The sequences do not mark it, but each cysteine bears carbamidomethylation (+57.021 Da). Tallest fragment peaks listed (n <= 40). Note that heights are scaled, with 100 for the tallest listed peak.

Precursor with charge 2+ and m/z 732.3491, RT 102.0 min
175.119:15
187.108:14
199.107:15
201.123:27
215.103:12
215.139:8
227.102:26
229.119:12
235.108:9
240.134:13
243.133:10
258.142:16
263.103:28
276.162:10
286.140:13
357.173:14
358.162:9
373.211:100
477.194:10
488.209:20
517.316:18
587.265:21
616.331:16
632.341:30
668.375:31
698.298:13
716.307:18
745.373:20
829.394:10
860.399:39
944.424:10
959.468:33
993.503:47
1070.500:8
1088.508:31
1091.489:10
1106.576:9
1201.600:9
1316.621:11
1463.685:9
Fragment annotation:
373.211,y3
860.399,y7
959.468,y8
1088.508,y9
263.103,b2
201.123,int. DI-CO
227.102,int. PE
745.373,y6
616.331,y5
258.142,y2-H2O
199.107,int. PE-CO
187.108,int. VD-CO
229.119,int. DI
215.103,int. VD
1316.621,y11
243.133,int. IE
1091.489,b9
1463.685,parent
1201.600,y10
358.162,int. DIE
235.108,a2
1070.500,y9-H2O
215.139,int. IE-CO
Rank 1: FDIEVDEKDPEK (confident, 99%)
Mods: none | Elemental formula: C64H98N14O25 | Mass error: +0.6 ppm | Share of listed intensity explained: 61% | Protein: Fused malic enzyme oxidoreductase phosphotransacetylase (maeB1, Q1LIV8) | Residues: 210-221 | Taxon: Cupriavidus metallidurans | Specificity: one end was not made by the enzyme

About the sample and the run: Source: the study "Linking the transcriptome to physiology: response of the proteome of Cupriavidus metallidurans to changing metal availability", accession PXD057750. The sample was obtained from Cupriavidus metallidurans CH34. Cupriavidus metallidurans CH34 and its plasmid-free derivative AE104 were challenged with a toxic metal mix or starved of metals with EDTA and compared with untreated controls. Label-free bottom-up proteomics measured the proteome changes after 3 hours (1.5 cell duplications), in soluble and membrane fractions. Conditions of this sample: medium: Tris-buffered mineral salt medium with sodium gluconate. Proteins were cut into peptides with trypsin. Instrument: Orbitrap Exploris 480; fragmentation: HCD.